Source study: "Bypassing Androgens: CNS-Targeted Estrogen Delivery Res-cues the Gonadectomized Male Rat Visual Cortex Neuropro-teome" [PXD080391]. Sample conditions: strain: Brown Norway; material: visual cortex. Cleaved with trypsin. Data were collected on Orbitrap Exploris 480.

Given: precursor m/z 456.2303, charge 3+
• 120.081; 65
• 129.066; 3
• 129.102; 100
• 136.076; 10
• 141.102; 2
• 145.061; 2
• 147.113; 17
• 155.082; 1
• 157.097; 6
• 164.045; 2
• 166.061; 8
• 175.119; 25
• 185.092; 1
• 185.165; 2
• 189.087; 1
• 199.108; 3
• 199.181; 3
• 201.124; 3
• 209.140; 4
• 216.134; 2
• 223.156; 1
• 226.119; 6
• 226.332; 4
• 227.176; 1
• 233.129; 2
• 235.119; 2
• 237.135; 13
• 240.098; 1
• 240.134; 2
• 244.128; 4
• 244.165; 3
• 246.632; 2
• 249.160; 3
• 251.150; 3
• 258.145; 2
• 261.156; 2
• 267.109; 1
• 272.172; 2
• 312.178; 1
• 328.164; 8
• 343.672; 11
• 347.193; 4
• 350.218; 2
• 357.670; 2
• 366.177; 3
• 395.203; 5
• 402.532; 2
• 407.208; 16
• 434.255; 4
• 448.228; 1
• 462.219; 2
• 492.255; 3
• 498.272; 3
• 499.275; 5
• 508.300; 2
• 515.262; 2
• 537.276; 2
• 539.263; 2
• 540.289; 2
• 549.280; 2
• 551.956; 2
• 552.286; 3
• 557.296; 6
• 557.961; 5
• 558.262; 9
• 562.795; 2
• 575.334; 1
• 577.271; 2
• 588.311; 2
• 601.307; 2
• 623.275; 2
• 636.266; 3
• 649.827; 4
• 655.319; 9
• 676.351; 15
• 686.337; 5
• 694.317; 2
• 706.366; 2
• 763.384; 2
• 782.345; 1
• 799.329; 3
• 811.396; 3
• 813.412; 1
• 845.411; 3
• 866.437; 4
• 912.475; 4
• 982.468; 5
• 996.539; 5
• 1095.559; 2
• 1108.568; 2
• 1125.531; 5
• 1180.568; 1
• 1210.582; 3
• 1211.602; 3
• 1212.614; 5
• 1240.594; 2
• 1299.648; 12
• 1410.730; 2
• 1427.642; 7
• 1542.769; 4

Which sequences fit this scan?
GVDLHEQAQQNK
P(correct): 0.99

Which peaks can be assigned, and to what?
147.11: y1+, 261.16: y2+, 588.31: y5+, 845.41: y7+, 982.47: y8+, 1095.56: y9+, 1210.58: y10+, 157.10: b2+, 129.10: a2+, 244.13: a3+, 328.16: internal-QAQ, 366.18: internal-DLH
Apparently also in the isolation window: VHLTDAEK, 2+, precursor 456.74. Ions: 237.14: b2+, 347.19: y3+, 350.22: b3+, 462.22: y4+, 676.35: y6+, 813.41: y7+